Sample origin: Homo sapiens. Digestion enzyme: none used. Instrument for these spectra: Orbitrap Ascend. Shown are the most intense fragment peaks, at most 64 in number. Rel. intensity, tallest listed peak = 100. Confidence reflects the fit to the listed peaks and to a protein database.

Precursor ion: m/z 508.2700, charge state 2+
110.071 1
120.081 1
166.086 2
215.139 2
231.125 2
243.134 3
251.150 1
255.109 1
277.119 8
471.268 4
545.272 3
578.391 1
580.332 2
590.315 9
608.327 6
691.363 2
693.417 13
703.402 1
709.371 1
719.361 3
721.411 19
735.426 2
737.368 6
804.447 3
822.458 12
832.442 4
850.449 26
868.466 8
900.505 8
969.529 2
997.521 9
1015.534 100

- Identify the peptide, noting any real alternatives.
  - DRAKHLEF	0.98

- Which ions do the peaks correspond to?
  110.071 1 imm. H
120.081 1 imm. F
166.086 2 y1
215.139 2 ?
231.125 2 ?
243.134 3 ?
251.150 1 ?
255.109 1 b2-NH3
277.119 8 y2-H2O
471.268 4 b4
545.272 3 y4
578.391 1 ?
580.332 2 a5
590.315 9 b5-H2O
608.327 6 b5
691.363 2 ?
693.417 13 a6
703.402 1 b6-H2O
709.371 1 ?
719.361 3 ?
721.411 19 b6
735.426 2 ?
737.368 6 ?
804.447 3 ?
822.458 12 a7
832.442 4 b7-H2O
850.449 26 b7
868.466 8 ?
900.505 8 y7
969.529 2 ?
997.521 9 ?
1015.534 100 prec

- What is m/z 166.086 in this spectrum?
  m/z 166.086 corresponds to y1, i.e. the last residue (F), charge 1+.